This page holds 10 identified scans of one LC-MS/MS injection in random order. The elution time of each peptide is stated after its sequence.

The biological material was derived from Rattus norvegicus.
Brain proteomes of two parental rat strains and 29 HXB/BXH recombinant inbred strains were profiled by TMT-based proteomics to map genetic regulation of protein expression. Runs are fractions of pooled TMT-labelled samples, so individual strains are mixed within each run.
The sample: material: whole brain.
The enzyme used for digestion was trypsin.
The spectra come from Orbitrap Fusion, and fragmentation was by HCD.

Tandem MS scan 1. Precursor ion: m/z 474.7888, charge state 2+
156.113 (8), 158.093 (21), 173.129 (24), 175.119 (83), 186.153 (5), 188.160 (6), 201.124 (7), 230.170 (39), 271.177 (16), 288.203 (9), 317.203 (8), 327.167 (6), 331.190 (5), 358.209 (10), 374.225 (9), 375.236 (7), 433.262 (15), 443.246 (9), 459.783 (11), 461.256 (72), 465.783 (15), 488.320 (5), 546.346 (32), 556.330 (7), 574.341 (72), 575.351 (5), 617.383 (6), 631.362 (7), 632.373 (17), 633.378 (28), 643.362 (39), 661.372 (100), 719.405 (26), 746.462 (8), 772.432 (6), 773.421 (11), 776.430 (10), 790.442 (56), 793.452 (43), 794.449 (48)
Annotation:
158.093 → y1-NH3
173.129 → internal SL-CO
175.119 → y1
201.124 → internal SL
230.170 → whole tag
271.177 → y2-NH3
288.203 → y2
317.203 → b1
358.209 → y3-NH3
374.225 → b2
375.236 → y3
433.262 → a3
443.246 → b3-H2O
461.256 → b3
465.783 → precursor-H2O++
488.320 → y4
546.346 → a4
556.330 → b4-H2O
574.341 → b4
575.351 → y5
632.373 → y6
633.378 → a5
643.362 → b5-H2O
661.372 → b5
Match: [+229.1629]-SGSLSIR
Confidence in the match: probable, 85%
Alternative assignments: [+229.1629]-SGSLSLR - outside chance, 10%
Mass alone cannot separate the I and L versions.
Eluted at 17.2 min

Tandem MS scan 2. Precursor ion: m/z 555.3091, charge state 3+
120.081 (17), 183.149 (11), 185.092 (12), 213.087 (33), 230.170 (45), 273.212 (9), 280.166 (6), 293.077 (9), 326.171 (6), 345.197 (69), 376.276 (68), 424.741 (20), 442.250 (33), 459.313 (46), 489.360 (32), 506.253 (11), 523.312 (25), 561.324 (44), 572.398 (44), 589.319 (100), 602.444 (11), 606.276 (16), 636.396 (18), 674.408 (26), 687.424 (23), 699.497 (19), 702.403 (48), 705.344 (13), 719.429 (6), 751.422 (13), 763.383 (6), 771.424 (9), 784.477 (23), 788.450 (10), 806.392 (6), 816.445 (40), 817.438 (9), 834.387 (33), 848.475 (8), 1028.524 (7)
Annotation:
120.081 → imm. F
185.092 → internal PD-CO
213.087 → internal PD
230.170 → whole tag
326.171 → internal PDL
345.197 → b1
376.276 → y1
424.741 → y5++
442.250 → b2
459.313 → y2-CH4SO
523.312 → y2
561.324 → a3
572.398 → y3-CH4SO
589.319 → b3
636.396 → y3
674.408 → a4
687.424 → y4-CH4SO
702.403 → b4
751.422 → y4
784.477 → y5-CH4SO
788.450 → a5
816.445 → b5
848.475 → y5
1028.524 → b7
Match: [+229.1629]-DPFLNPDLM[+15.9949]K[+229.1629]
Confidence in the match: secure, 99%
Alternative assignments: none in contention
Eluted at 42.4 min

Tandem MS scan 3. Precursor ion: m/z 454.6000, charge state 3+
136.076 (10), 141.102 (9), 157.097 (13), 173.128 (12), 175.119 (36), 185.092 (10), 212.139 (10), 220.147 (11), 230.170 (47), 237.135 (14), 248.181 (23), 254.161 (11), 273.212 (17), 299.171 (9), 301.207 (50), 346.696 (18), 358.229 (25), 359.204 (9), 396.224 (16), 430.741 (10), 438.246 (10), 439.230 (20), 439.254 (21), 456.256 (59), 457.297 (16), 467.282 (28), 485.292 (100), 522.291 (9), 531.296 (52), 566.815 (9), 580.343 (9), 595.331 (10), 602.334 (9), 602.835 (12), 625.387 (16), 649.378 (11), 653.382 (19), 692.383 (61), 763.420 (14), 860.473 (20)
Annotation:
157.097 → internal PS-CO
175.119 → y1
185.092 → internal PS
230.170 → whole tag
254.161 → internal PR
273.212 → a1
301.207 → b1
346.696 → y6-NH3++
359.204 → y3
430.741 → y8-NH3++
438.246 → y4-H2O
439.230 → y4-NH3
439.254 → y8++
456.256 → y4
457.297 → a3
467.282 → b3-H2O
485.292 → b3
522.291 → y10-H2O++
531.296 → y10++
595.331 → y5-NH3
625.387 → a5
653.382 → b5
692.383 → y6-NH3
763.420 → y7-NH3
860.473 → y8-NH3
Match: [+229.1629]-APSPAPRPPSR
Confidence in the match: secure, 99%
Alternative assignments: none in contention
Eluted at 11.0 min

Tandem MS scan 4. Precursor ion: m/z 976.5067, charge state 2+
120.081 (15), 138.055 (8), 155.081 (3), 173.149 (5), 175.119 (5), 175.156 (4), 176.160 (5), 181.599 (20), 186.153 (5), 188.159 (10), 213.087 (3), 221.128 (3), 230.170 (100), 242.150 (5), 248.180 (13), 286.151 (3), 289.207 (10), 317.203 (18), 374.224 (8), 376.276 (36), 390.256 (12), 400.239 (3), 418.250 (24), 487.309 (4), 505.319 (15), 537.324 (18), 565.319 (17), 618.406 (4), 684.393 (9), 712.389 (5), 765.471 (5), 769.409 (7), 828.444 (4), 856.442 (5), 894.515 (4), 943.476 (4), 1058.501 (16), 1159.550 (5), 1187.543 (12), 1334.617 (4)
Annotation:
120.081 → imm. F
230.170 → whole tag
289.207 → a1
317.203 → b1
376.276 → y1
390.256 → a2
400.239 → b2-H2O
418.250 → b2
487.309 → y2-H2O
505.319 → y2
537.324 → a3
565.319 → b3
618.406 → y3
684.393 → a4
712.389 → b4
765.471 → y4
769.409 → b5
828.444 → a6
856.442 → b6
894.515 → y5
943.476 → b7
1058.501 → b8
1159.550 → a9
1187.543 → b9
1334.617 → b10
Match: [+229.1629]-STFFGSSDEFIEK[+229.1629]
Confidence in the match: secure, 99%
Alternative assignments: none in contention
Eluted at 47.6 min

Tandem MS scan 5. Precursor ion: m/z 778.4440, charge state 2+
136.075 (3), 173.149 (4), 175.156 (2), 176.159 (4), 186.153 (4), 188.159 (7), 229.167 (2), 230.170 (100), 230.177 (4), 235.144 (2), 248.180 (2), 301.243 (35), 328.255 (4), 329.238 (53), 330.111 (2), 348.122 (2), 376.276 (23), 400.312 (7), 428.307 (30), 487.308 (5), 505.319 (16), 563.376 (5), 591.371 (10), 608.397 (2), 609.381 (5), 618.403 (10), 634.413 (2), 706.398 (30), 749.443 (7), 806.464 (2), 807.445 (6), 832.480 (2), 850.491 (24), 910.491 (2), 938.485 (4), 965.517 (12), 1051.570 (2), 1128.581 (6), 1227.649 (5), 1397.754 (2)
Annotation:
136.075 → imm. Y
230.170 → whole tag
301.243 → a1
329.238 → b1
330.111 → internal DTM-H2O
348.122 → internal DTM
376.276 → y1
400.312 → a2
428.307 → b2
487.308 → y2-H2O
505.319 → y2
563.376 → a3
591.371 → b3
618.403 → y3
706.398 → b4
749.443 → y4
807.445 → b5
832.480 → y5-H2O
850.491 → y5
910.491 → a6
938.485 → b6
965.517 → y6
1051.570 → b7
1128.581 → y7
1227.649 → y8
Match: [+229.1629]-VVYDTMIEK[+229.1629]
Confidence in the match: secure, 99%
Alternative assignments: none in contention
Eluted at 35.3 min

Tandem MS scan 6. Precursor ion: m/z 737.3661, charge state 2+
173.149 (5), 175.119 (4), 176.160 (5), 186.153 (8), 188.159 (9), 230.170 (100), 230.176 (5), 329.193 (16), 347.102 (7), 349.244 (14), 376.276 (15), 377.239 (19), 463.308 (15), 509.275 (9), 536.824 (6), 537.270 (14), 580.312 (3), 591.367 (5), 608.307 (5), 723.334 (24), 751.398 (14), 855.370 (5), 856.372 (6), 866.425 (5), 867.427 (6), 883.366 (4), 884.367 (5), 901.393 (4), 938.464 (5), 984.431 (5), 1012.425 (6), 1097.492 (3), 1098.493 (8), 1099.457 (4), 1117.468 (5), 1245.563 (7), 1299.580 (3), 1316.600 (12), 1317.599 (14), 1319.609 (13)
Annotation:
230.170 → whole tag
347.102 → internal C[+57.0215]AD
349.244 → a1
376.276 → y1
377.239 → b1
463.308 → y2
509.275 → a2
537.270 → b2
580.312 → a3
591.367 → y3
608.307 → b3
723.334 → b4
751.398 → y4
855.370 → a5
866.425 → y5
883.366 → b5
1097.492 → y7
Match: [+229.1629]-FC[+57.0215]ADC[+57.0215]QSK[+229.1629]
Confidence in the match: secure, 99%
Alternative assignments: none in contention
Eluted at 20.3 min

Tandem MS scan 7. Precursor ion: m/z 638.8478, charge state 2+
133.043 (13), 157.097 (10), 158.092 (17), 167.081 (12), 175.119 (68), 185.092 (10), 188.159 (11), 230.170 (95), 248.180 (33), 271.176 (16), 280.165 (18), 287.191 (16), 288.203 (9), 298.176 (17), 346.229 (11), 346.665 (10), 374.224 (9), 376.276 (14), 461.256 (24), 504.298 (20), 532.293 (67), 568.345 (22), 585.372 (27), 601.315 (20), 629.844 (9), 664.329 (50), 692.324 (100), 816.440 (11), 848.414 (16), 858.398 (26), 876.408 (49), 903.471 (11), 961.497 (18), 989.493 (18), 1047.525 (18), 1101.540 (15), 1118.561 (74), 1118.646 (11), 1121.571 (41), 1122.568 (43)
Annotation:
133.043 → imm. C(cam)
157.097 → internal PS-CO
158.092 → y1-NH3
167.081 → internal PS-H2O
175.119 → y1
185.092 → internal PS
230.170 → whole tag
271.176 → y2-NH3
280.165 → internal PSL-H2O
287.191 → b1
288.203 → y2
298.176 → internal PSL
346.229 → a2
374.224 → b2
461.256 → b3
504.298 → a4
532.293 → b4
568.345 → y5-NH3
585.372 → y5
629.844 → precursor-H2O++
664.329 → a5
692.324 → b5
816.440 → y7
848.414 → a7
858.398 → b7-H2O
876.408 → b7
903.471 → y8
961.497 → a8
989.493 → b8
Match: [+229.1629]-GSSAC[+57.0215]PSLLR
Confidence in the match: secure, 99%
Alternative assignments: none in contention
Eluted at 21.1 min

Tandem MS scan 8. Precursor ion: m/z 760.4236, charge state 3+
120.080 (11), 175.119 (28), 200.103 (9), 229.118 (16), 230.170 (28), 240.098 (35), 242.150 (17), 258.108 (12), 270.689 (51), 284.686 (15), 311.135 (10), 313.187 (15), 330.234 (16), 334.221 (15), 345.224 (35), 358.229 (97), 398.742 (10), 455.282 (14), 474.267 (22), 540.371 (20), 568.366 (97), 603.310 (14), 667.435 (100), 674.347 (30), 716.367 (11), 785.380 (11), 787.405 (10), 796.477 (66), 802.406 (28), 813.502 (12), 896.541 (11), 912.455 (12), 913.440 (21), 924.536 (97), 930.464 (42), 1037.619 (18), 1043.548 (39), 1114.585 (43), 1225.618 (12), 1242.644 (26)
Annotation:
175.119 → y1
200.103 → internal QA
229.118 → internal VE
230.170 → whole tag
240.098 → internal EQ-H2O
242.150 → internal QI
258.108 → internal EQ
313.187 → internal IQA
330.234 → a1
345.224 → y3
358.229 → b1
455.282 → b2
474.267 → y4
540.371 → a3
568.366 → b3
603.310 → y5
667.435 → b4
674.347 → y6
785.380 → y7-NH3
796.477 → b5
802.406 → y7
896.541 → a6
912.455 → y8-H2O
913.440 → y8-NH3
924.536 → b6
930.464 → y8
1037.619 → b7
1043.548 → y9
1114.585 → y10
1225.618 → y11-NH3
1242.644 → y11
Match: [+229.1629]-QPIVEQIQAIQQAEEGLR
Confidence in the match: secure, 99%
Alternative assignments: none in contention
Eluted at 55.4 min

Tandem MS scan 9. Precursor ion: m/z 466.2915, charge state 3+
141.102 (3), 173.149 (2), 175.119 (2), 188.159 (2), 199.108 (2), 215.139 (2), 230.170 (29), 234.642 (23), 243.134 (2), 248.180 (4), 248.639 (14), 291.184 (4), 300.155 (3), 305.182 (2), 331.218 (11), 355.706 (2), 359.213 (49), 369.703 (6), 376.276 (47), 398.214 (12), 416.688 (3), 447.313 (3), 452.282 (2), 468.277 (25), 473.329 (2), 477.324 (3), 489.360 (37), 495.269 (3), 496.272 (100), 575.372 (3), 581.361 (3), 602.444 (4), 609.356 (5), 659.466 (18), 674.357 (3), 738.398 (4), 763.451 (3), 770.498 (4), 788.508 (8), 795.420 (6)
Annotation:
215.139 → internal IE-CO
230.170 → whole tag
243.134 → internal IE
248.639 → b2++
300.155 → internal IEG
305.182 → b3++
331.218 → a1
359.213 → b1
369.703 → b4++
376.276 → y1
398.214 → b5++
468.277 → a2
489.360 → y2
496.272 → b2
581.361 → a3
602.444 → y3
609.356 → b3
659.466 → y4
738.398 → b4
770.498 → y5-H2O
788.508 → y5
795.420 → b5
Match: [+229.1629]-EHIEGLLK[+229.1629]
Confidence in the match: secure, 99%
Alternative assignments: none in contention
Eluted at 28.9 min

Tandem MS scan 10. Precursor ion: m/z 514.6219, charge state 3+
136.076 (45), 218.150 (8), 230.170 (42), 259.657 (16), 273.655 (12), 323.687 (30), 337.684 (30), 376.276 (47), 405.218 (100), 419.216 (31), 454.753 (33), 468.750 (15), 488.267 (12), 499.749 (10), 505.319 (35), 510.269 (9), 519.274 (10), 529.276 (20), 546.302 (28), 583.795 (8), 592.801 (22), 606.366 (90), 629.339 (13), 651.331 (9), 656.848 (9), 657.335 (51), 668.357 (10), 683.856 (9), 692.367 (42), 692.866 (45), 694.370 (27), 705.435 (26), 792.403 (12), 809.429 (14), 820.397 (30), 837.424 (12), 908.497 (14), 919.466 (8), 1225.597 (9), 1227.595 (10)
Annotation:
136.076 → imm. Y
230.170 → whole tag
273.655 → b2++
337.684 → b3++
376.276 → y1
419.216 → b4++
468.750 → b5++
505.319 → y2
510.269 → b6-H2O++
519.274 → b6++
529.276 → b2-NH3
546.302 → b2
583.795 → b7++
606.366 → y3
657.335 → b3-NH3
705.435 → y4
809.429 → a4
820.397 → b4-NH3
837.424 → b4
919.466 → b5-NH3
Match: [+229.1629]-RC[+57.0215]QYVTEK[+229.1629]
Confidence in the match: secure, 99%
Alternative assignments: none in contention
Eluted at 13.9 min